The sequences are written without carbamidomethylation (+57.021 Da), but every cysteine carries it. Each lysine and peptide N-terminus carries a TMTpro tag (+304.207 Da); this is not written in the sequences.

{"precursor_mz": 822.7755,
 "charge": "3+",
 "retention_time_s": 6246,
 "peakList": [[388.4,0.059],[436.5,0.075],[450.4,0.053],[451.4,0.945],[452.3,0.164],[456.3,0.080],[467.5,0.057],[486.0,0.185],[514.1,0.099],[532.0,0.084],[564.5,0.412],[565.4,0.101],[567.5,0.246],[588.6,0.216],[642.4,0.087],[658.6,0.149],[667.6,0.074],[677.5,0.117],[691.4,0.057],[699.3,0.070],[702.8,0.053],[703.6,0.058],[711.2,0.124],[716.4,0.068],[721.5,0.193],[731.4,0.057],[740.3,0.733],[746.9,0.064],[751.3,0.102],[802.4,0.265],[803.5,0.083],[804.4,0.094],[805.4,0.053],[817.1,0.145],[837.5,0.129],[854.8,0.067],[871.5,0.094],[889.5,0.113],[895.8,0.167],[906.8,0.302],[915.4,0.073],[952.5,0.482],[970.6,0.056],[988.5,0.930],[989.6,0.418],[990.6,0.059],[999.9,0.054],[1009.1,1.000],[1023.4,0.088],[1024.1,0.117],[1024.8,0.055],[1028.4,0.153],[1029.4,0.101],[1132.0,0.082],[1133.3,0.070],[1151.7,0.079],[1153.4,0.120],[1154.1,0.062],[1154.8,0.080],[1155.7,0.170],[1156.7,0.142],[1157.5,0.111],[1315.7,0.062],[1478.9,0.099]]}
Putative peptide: DISAIEEAMSASLQQHK, secure
Modifications: only the fixed ones | Elemental formula: C93[13C]14H178N24[15N]4O35S | Precursor error: -1.4 ppm | Intensity explained: 23% | Cleavages seen: 8 of 16 | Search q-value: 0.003 | Taxon: Homo sapiens | Observed mass: 2465.305 Da | Stretches of unproven order: I2-A4, M9-Q14
Labelled peaks: 451.4: y1 +K; 588.6: y2 +H; 716.4: y3 +Q; 1024.1: y16^2; 691.4: b4; 804.4: b5 +I; 532.0: b7^2 +EE; 567.5: b8^2 +A; 699.3: y3-NH3; 1315.7: y9-H2O; 658.6: y9-H2O^2; 817.1: p-H2O^3; 452.3: y1 13C; 805.4: b5 13C

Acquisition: Organism: Homo sapiens. Urea lysis, reduction/alkylation, LysC/trypsin digestion, TMTpro 16-plex labelling, high-pH RP fractionation (24 proteome fractions; Fe-NTA then TiO2 phosphoenrichment), nanoLC C18 120 min on Orbitrap Fusion Lumos, SPS-MS3 for proteome, HCD MS2 for phosphoproteome. Sample conditions: material: cultured cells; health: pancreatic ductal adenocarcinoma (KRAS mutant); extract: total peptides (global proteome); multiplexed conditions: SCH772984 1 uM vs vehicle (DMSO), 1 h and 24 h; fraction: 8. Protease for the digest: trypsin. Instrument: Orbitrap Fusion Lumos (fragmentation by CID). Fragment masses are of low resolution, good to about 0.5 m/z.